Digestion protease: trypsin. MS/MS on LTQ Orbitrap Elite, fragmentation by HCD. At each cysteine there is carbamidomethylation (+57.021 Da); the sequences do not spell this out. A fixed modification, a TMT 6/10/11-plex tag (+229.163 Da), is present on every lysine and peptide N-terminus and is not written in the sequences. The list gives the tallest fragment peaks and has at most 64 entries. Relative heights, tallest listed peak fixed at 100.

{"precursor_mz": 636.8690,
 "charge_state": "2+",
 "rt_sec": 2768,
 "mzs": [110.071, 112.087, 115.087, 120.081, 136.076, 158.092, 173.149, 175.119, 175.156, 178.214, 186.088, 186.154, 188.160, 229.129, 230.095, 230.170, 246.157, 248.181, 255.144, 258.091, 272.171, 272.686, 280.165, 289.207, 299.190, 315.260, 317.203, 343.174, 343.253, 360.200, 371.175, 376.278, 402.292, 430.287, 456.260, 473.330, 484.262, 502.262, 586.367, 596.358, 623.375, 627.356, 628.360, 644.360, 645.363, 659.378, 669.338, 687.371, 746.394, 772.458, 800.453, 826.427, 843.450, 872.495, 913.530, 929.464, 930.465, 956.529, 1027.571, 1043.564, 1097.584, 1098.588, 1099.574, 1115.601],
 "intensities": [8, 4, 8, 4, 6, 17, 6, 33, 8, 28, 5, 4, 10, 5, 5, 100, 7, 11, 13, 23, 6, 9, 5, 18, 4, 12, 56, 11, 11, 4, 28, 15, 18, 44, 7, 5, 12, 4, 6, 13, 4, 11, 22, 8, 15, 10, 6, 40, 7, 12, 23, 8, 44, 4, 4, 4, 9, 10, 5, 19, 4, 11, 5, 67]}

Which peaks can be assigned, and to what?
mz,ion
175.119,y1+
246.157,y2+
360.200,y3+
586.367,y5+
746.394,y6+
843.450,y7+
956.529,y8+
317.203,b1+
430.287,b2+
687.371,b4+
800.453,b5+
913.530,b6+
1027.571,b7+
158.092,y1-NH3+
229.129,y2-NH3+
343.174,y3-NH3+
456.260,y4-NH3+
826.427,y7-NH3+
289.207,a1+
402.292,a2+
659.378,a4+
772.458,a5+
628.360,p-NH3++
186.088,internal-NA
230.095,internal-PC-CO
258.091,internal-PC
371.175,internal-LPC
484.262,internal-LPCI
669.338,internal-PCILNA
112.087,R-NH3 immonium
230.170,tag ion

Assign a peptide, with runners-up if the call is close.
SLPCILNAR (99%)

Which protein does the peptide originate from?
L-lactate dehydrogenase B chain (Ldhb, P16125), residues 291 to 299.